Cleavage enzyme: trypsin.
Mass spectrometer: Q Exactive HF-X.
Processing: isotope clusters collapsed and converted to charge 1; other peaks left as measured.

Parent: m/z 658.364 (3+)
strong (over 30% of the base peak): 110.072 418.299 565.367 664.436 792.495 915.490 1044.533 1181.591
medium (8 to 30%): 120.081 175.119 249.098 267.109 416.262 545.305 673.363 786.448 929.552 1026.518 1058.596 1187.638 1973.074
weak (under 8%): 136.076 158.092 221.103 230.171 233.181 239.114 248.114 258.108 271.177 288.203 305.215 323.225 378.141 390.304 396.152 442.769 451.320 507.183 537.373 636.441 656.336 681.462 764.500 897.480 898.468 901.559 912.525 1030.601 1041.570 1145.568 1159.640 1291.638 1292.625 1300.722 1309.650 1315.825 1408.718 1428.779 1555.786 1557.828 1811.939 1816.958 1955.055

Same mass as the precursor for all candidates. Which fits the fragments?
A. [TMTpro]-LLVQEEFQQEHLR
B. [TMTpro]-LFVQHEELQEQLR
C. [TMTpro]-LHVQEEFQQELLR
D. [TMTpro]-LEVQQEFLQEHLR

B

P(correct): 99%
Peaks accounted for:
y1 +R: 175.119
y2 +L: 288.203
y3 +Q: 416.262
y4 +E: 545.305
y5 +Q: 673.363
y6 +L: 786.448
y7 +E: 915.490
y8 +E: 1044.533
y9 +H: 1181.591
y10 +Q: 1309.650
y11 +V: 1408.718
y12 +F: 1555.786
b1 +[TMTpro]-L: 418.299
b2 +F: 565.367
b3 +V: 664.436
b4 +Q: 792.495
b5 +H: 929.552
b6 +E: 1058.596
b7 +E: 1187.638
b8 +L: 1300.722
b9 +Q: 1428.779
b10 +E: 1557.828
y1-17: 158.092
y2-17: 271.177
y5-17: 656.336
y7-18: 897.480
y7-17: 898.468
y8-18: 1026.518
y10-18: 1291.638
y10-17: 1292.625
b5-17: 912.525
b6-17: 1041.570
a1: 390.304
a2: 537.373
a3: 636.441
a4: 764.500
a5: 901.559
a6: 1030.601
a7: 1159.640
precursor: 1973.074
HE-28 internal: 239.114
HE-18 internal: 249.098
QE internal: 258.108
HE internal: 267.109
HEE-18 internal: 378.141
HEE internal: 396.152
immonium H: 110.072
immonium F: 120.081
cleaved tag: 305.215